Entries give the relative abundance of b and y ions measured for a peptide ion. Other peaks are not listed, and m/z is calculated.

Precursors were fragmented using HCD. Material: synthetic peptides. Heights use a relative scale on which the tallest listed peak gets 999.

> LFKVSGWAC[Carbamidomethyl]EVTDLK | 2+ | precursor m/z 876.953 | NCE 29
147.113	250	y1+
260.197	270	y2+
261.160	110	b2+
375.224	80	y3+
389.255	110	b3+
476.271	110	y4+
488.323	559	b4+
575.355	160	b5+
704.383	80	y6+
746.877	729	y13++
818.456	80	b7+
820.411	160	y14++
864.413	90	y7+
889.493	70	b8+
935.450	240	y8+
1121.530	170	y9+
1178.551	529	y10+
1265.583	999	y11+
1277.635	90	b11+
1364.651	569	y12+
1378.682	60	b12+
1492.746	80	y13+
1493.709	170	b13+

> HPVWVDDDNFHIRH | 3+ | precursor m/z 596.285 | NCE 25
156.077	490	y1+
235.119	735	b2+
281.664	170	y4++
312.178	207	y2+
334.187	75	b3+
355.198	113	y5++
412.220	340	y6++
425.262	283	y3+
469.733	283	y7++
520.267	38	b4+
527.247	226	y8++
562.321	358	y4+
584.760	132	y9++
613.267	19	b10++
619.335	38	b5+
634.294	226	y10++
681.797	113	b11++
709.389	75	y5+
727.334	773	y11++
734.362	75	b6+
738.339	38	b12++
776.868	604	y12++
816.389	264	b13++
823.432	57	y6+
825.395	999	y13++
849.389	75	b7+
938.459	19	y7+
964.416	75	b8+
1053.486	38	y8+
1078.459	94	b9+
1168.513	75	y9+
1225.527	57	b10+
1267.581	57	y10+

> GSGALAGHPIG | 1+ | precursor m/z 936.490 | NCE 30
286.176	170	y3+
423.235	100	y4+
457.241	60	b6+
480.257	120	y5+
514.262	60	b7+
551.294	90	y6+
651.321	999	b8+
748.374	110	b9+
861.458	130	b10+

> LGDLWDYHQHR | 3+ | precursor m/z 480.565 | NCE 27
171.113	90	b2+
175.119	60	y1+
286.140	120	b3+
289.151	20	y4++
312.178	50	y2+
370.683	90	y5++
428.196	70	y6++
440.236	80	y3+
521.236	280	y7++
577.295	90	y4+
577.778	240	y8++
635.292	290	y9++
663.802	999	y10++
740.359	80	y5+
855.386	110	y6+
1041.465	40	y7+

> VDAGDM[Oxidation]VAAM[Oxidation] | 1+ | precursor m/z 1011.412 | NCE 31
166.053	290	y1+
237.090	220	y2+
308.127	200	y3+
407.196	180	y4+
458.188	210	b5+
554.231	110	y5+
605.224	999	b6+
704.292	370	b7+
775.329	230	b8+
846.366	130	b9+

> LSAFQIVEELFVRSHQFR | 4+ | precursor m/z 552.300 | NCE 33
175.119	50	y1+
201.123	100	b2+
272.160	20	b3+
397.224	10	y9+++
415.723	10	y6++
419.229	40	b4+
450.246	20	y3+
465.257	80	y7++
538.791	250	y8++
547.287	120	b5+
595.333	260	y9++
659.854	400	y10++
674.337	40	y5+
724.376	999	y11++
759.440	10	b7+
773.910	779	y12++
830.438	460	y6+
894.481	210	y14++
968.015	60	y15++

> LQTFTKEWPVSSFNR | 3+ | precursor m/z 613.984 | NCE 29
175.119	33	y1+
242.150	491	b2+
343.198	65	b3+
403.711	360	y7++
436.230	82	y3+
496.751	16	y8++
517.769	33	b8++
523.262	164	y4+
566.295	98	b9++
610.294	999	y5+
625.320	82	y10++
675.844	115	y11++
709.363	360	y6+
749.378	197	y12++
799.902	901	y13++
806.416	950	y7+
848.451	115	b7+
863.931	33	y14++
992.495	328	y8+
1034.531	164	b8+
1121.537	180	y9+
1249.632	33	y10+
1350.680	33	y11+

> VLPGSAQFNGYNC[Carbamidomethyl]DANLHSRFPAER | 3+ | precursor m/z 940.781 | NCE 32
175.119	236	y1+
213.160	111	b2+
304.162	14	y2+
431.730	28	y7++
472.251	69	y4+
500.260	55	y8++
556.802	55	y9++
613.823	28	y10++
619.320	69	y5+
649.342	527	y11++
706.855	42	y12++
786.870	55	y13++
843.892	222	y14++
862.453	14	y7+
925.424	139	y15++
953.934	999	y16++
1010.956	472	y17++
1084.490	472	y18++
1148.519	222	y19++
1184.038	111	y20++
1227.554	125	y21++
1256.065	180	y22++
1297.676	97	y11+
1304.591	444	y23++

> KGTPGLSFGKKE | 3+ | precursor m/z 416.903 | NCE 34
148.060	156	y1+
186.124	999	b2+
221.126	16	b5++
231.140	47	y4++
276.155	749	y2+
287.171	187	b3+
304.674	359	y5++
321.184	31	b7++
348.190	328	y6++
404.250	156	y3+
404.732	31	y7++
423.229	453	b9++
441.246	718	b5+
461.272	702	y4+
481.769	343	y9++
532.293	31	y10++
554.330	203	b6+
608.340	312	y5+
641.362	78	b7+
695.372	359	y6+
808.456	31	y7+
865.478	62	y8+
962.531	31	y9+

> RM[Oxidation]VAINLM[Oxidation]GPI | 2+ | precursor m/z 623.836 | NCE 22
229.155	739	y2+
286.176	999	y3+
403.212	70	b3+
407.734	110	b7++
433.212	300	y4+
474.249	100	b4+
481.252	130	b8++
509.762	110	b9++
546.296	150	y5+
558.289	150	b10++
587.333	460	b5+
660.339	260	y6+
701.376	200	b6+
773.423	60	y7+
814.460	330	b7+
844.460	40	y8+
961.496	879	b8+
1018.517	579	b9+

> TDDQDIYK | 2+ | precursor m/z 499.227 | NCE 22
147.113	140	y1+
217.082	599	b2+
310.176	220	y2+
332.109	90	b3+
391.190	20	y6++
423.260	60	y3+
448.703	40	y7++
460.167	30	b4+
538.287	110	y4+
575.194	60	b5+
666.346	150	y5+
688.278	50	b6+
781.373	999	y6+
851.342	40	b7+
896.400	350	y7+

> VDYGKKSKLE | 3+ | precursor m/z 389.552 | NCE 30
148.060	160	y1+
215.103	80	b2+
261.145	140	y2+
366.734	40	y6++
395.245	240	y7++
476.271	110	y4+
476.777	719	y8++
534.290	999	y9++
604.366	190	y5+
732.461	40	y6+
789.483	180	y7+

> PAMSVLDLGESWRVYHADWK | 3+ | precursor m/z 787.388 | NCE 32
147.113	373	y1+
169.097	999	b2+
300.138	325	b3+
333.192	842	y2+
387.170	867	b4+
448.219	120	y3+
486.238	156	b5+
519.256	205	y4+
656.315	132	y5+
674.333	108	y10++
767.365	144	y12++
823.907	397	y13++
881.421	373	y14++
937.963	590	y15++
987.497	385	y16++
1014.486	180	b18++
1031.013	566	y17++
1096.533	831	y18++
1132.052	385	y19++
1347.659	108	y10+
1533.723	96	y12+

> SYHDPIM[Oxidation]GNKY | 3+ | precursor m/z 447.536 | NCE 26
182.081	120	y1+
251.103	30	b2+
252.098	40	b4++
300.624	90	b5++
310.176	80	y2+
314.642	110	y5++
357.166	60	b6++
388.162	40	b3+
419.710	50	y7++
424.219	20	y3+
430.684	40	b7++
481.241	390	y4+
503.188	310	b4+
545.753	50	y9++
600.241	460	b5+
627.285	20	y10++
628.276	999	y5+
713.325	270	b6+
838.413	10	y7+
1031.425	10	b9+